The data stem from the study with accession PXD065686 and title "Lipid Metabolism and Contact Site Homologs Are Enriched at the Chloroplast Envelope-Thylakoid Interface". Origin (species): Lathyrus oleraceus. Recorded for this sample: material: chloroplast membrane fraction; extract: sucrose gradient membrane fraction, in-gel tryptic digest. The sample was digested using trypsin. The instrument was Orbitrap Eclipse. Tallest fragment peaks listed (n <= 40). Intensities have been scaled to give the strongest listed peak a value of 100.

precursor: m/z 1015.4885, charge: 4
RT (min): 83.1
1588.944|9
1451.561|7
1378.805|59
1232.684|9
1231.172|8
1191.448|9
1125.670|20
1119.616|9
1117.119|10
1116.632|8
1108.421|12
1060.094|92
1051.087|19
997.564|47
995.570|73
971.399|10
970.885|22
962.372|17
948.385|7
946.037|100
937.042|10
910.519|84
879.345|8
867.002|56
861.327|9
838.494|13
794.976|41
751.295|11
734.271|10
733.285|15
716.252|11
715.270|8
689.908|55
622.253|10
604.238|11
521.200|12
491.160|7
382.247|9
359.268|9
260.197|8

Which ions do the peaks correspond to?
260.197: y2 | 359.268: y3 | 997.564: y9 | 1125.670: y10 | 1378.805: y13 | 689.908: y13++ | 1588.944: y15 | 794.976: y15++ | 838.494: y16++ | 867.002: y17++ | 910.519: y18++ | 946.037: y19++ | 995.570: y20++ | 1060.094: y21++ | 1116.632: y22++ | 1231.172: y24++ | 521.200: b5 | 622.253: b6 | 751.295: b7 | 879.345: b8 | 1108.421: b10 | 1451.561: b13 | 937.042: y19-H2O++ | 1051.087: y21-H2O++ | 604.238: b6-H2O | 733.285: b7-H2O | 734.271: b7-NH3 | 1191.448: b11-H2O | 382.247: int(PGVK)

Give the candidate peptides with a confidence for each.
FSDGNTEQNDTQNM[Oxidation]DNIEVASGSPLPGVKPQQLGDVIK (very high)

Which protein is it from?
Zinc metalloprotease egy2 (KIW84_021136, A0A9D4YCN1, Pisum sativum), residues 103 to 140.

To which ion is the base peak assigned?
m/z 946.037 is y19++: the last 19 residues (ASGSPLPGVKPQQLGDVIK), charge 2+.

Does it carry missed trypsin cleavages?
Missed cleavages: none.

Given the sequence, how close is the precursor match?
We calculate m/z 1015.4866, so the error is +1.8 ppm.